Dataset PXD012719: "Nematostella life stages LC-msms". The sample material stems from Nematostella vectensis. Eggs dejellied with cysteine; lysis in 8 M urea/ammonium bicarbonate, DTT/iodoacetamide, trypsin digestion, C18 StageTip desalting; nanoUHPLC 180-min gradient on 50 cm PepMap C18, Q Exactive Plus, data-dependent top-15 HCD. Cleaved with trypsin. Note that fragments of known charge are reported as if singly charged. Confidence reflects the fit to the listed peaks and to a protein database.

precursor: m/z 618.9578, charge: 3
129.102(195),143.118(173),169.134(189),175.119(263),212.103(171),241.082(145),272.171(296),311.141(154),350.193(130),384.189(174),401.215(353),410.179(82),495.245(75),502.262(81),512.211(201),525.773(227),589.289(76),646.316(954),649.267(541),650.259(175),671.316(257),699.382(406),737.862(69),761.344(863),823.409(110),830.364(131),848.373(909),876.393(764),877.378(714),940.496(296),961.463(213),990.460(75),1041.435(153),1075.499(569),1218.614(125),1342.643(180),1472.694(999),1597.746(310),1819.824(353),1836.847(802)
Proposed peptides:
1. QESNAHINISDGSTPER, confident
Modifications: none
Calculated monoisotopic mass: 1853.8504 Da
Precursor mass error: +0.6 ppm
Share of listed intensity explained: 59%
From protein: K Homology domain-containing protein (NEMVEDRAFT_v1g236828, A7S1C6)
Species: Nematostella vectensis
Stretches of unproven order: Q1-E2, S3-I7, P15-E16
Peak assignments: y1 = 175.119; b2-NH3 = 241.082; y3-NH3 = 384.189; y3 = 401.215; internal SNAH = 410.179; b9-H2O++ = 495.245; y4 = 502.262; b5-H2O = 512.211; y5 = 589.289; y6 = 646.316; b6-H2O = 649.267; b6-NH3 = 650.259; y7 = 761.344; y8-H2O = 830.364; y8 = 848.373; b8-H2O = 876.393; b8-NH3 = 877.378; y9 = 961.463; b9-NH3 = 990.460; y10 = 1075.499; y15 = 1597.746